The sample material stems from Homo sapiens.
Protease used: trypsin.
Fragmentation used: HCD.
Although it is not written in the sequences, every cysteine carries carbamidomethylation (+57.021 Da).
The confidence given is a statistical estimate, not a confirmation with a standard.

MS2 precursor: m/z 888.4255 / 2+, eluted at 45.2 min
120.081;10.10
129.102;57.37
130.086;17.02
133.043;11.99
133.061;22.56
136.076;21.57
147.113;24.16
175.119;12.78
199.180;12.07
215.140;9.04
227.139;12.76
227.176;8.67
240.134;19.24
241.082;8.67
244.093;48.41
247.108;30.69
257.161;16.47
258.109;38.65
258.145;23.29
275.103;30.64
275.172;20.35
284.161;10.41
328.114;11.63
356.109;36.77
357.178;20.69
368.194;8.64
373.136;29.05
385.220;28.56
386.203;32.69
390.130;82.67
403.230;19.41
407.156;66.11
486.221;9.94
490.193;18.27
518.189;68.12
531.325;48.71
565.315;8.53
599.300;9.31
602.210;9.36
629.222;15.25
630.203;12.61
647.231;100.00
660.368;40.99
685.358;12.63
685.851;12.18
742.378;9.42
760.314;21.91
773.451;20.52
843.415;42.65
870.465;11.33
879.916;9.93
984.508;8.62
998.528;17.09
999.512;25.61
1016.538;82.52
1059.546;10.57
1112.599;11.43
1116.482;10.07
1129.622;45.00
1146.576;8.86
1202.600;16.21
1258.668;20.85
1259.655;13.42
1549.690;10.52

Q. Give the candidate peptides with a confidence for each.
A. (-17.03)-QYDQEIENLEKQQK (confidence 99%)

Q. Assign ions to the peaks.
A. b5 647.231 | b3 390.130 | y8 1016.538 | b4 518.189 | int YDQ 407.156 | y1-H2O 129.102 | y4 531.325 | int DQ 244.093 | y9 1129.622 | y5 660.368 | int QE 258.109 | y3-NH3 386.203 | a2 247.108 | b2 275.103 | int DQE 373.136 | y3-H2O 385.220 | y8-NH3 999.512 | y1 147.113 | y2-NH3 258.145 | b6 760.314 | imm Y 136.076 | y10 1258.668 | int IEN 357.178 | y6 773.451 | y2 275.172 | y3 403.230 | a4 490.193 | y8-H2O 998.528 | y1-NH3 130.086 | y2-H2O 257.161 | b5-H2O 629.222 | y11-NH3²⁺ 685.358 | b5-NH3 630.203 | y9-NH3 1112.599 | y7-NH3 870.465 | b9 1116.482 | int DQEI 486.221 | precursor-NH3²⁺ 879.916 | y12-H2O²⁺ 742.378 | y9²⁺ 565.315

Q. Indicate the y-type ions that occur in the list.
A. y1, y2, y3, y4, y5, y6, y8, y9 and y10.